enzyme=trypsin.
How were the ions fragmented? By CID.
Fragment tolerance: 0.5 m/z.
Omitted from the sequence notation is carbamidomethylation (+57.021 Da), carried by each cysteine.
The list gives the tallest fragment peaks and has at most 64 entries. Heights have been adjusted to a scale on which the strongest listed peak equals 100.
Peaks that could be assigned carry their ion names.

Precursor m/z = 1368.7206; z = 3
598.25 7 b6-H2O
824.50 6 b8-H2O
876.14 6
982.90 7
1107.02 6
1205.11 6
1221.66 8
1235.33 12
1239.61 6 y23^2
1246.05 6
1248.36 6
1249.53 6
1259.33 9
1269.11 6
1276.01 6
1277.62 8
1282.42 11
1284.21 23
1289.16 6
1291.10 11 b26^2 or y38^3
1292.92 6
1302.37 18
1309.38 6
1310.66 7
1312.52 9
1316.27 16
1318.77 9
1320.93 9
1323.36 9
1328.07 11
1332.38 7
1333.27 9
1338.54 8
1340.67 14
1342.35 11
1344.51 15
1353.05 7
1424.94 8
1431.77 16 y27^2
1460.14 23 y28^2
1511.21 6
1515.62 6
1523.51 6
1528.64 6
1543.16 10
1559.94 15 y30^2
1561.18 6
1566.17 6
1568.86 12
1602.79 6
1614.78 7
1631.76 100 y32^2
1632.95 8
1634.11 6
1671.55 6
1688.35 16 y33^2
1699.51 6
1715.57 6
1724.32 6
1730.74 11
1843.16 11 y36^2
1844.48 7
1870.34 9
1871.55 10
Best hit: SFQGPVLIGSAQGGVN[+0.9840]IEDVAAENPEAIVKEPIDIVEGIK [about even, 40%]; SFQGPVLIGSAQGGVNIEDVAAEN[+0.9840]PEAIVKEPIDIVEGIK [less likely, 10%]; SFQGPVLIGSAQ[+0.9840]GGVNIEDVAAENPEAIVKEPIDIVEGIK [less likely, 5%]; another sequence or form [about even, 45%]
Neutral mass: 4103.140 Da